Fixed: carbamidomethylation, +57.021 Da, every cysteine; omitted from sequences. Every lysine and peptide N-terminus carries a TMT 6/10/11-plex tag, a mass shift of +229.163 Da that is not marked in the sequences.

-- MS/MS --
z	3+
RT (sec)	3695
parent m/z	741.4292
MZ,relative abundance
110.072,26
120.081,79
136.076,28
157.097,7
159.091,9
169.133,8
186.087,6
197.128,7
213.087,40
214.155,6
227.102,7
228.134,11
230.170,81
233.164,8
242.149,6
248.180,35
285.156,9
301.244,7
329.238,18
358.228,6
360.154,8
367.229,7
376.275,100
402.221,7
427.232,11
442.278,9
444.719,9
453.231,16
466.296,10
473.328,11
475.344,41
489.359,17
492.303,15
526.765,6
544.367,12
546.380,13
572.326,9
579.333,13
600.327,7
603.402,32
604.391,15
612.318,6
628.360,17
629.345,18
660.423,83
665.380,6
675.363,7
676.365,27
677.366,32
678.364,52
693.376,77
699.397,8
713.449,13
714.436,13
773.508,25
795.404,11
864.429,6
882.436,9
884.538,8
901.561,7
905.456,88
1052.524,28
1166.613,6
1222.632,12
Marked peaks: 376.275 -> y1 +K, 475.344 -> y2 +V, 546.380 -> y3 +A, 603.402 -> y4 +G, 660.423 -> y5 +G, 773.508 -> y6 +L, 901.561 -> y7 +Q, 329.238 -> b1 +V, 492.303 -> b2 +Y, 579.333 -> b3 +S, 693.376 -> b4 +N, 905.456 -> b6 +PD, 1052.524 -> b7 +F, 1222.632 -> b9 +IG, 884.538 -> y7-NH3, 675.363 -> b4-H2O, 301.244 -> a1, 665.380 -> a4, 157.097 -> internal GV, 186.087 -> internal GGA, 213.087 -> internal PD, 214.155 -> internal QL-CO, 228.134 -> internal VQ, 242.149 -> internal QL, 285.156 -> internal GVQ, 360.154 -> internal PDF, 120.081 -> Imm-F, 136.076 -> Imm-Y, 230.170 -> intact tag
Interpretation: VYSNPDFIGVQLGGAVK (high, 90%)
Chemical formula: C97[13C]8H166N22[15N]2O28
Theoretical neutral mass: 2221.2512 Da
Precursor error: +6.5 ppm
Bonds covered: 14 of 16
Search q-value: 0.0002
Measured neutral mass: 2221.266 Da
Order taken from the database: P5-D6, I8-G9

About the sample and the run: The enzyme used for digestion was trypsin.